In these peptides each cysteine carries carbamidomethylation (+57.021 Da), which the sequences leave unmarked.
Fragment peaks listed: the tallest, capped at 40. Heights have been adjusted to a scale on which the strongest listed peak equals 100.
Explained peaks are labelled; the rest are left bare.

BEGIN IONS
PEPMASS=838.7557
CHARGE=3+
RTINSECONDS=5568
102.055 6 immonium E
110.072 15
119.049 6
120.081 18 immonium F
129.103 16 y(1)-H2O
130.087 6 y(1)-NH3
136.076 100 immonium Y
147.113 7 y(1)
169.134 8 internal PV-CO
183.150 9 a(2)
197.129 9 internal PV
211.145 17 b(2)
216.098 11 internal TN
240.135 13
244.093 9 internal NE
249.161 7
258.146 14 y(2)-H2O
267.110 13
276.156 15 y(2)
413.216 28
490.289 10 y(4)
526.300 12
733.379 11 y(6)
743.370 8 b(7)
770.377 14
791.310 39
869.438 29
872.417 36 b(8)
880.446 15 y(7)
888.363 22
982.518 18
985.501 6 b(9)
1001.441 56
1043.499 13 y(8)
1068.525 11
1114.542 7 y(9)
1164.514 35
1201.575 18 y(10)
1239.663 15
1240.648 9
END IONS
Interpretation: LPVFGNDEITNLSAYFNETIEK - confident, 99%
Elemental formula: C114H172N26O38 | Error: +5.0 ppm | Share of listed intensity explained: 52% | Bond coverage: 12 of 21 | From protein: Methyl-accepting chemotaxis protein (HMPREF9195_00325, A0AA87NN47) | Precursor neutral mass: 2513.245 Da | Order taken from the database: L1-P2, V3-D7, T10-L12, N17-E18, T19-I20
Probably mixed in: KEDDTSDPLYIGSLIVEDIHEK/3 at m/z 839.42, with y(3) 413.216, y(4) 526.300, b(7) 791.310, y(7) 869.438, b(8) 888.363, y(8) 982.518, b(9) 1001.441, b(10) 1164.514, y(11) 1239.663

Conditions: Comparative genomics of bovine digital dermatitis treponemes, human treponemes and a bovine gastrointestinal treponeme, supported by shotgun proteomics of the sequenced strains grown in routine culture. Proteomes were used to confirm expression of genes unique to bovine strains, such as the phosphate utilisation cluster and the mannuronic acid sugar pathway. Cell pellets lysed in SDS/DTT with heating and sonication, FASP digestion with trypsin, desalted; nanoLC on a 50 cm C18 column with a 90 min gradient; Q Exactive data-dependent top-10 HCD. Conditions of this sample: organism: Treponema sp. T19; material: cell pellet. Proteolysis: trypsin. MS/MS acquired on Q Exactive.